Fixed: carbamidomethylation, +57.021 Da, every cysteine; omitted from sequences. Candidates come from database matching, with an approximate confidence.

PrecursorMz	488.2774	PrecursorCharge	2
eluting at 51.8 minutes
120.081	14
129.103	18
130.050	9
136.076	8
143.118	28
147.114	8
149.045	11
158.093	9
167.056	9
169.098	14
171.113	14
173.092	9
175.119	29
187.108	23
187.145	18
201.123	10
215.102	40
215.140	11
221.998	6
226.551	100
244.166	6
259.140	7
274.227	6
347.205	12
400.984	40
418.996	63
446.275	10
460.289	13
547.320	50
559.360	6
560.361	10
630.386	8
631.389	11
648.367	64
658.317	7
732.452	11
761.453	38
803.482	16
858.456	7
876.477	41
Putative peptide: VDLTSLATR, 0.99
Modified residues: none
Calculated mass: 974.5397 Da
Error: +0.6 ppm
Explained intensity: 46%
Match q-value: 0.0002
Neutral mass: 974.540 Da
Ions assigned:
158.09 → y1-NH3
173.09 → AT internal
175.12 → y1
187.11 → a2
187.15 → LT-CO internal
201.12 → SL internal
215.10 → b2
215.14 → LT internal
259.14 → y2-NH3
347.21 → y3
460.29 → y4
547.32 → y5
648.37 → y6
761.45 → y7
876.48 → y8

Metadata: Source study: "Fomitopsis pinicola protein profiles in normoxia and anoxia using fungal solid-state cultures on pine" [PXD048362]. The sample was prepared from Fomitopsis pinicola. The digestion used trypsin. Acquisition was done on Orbitrap Exploris 480.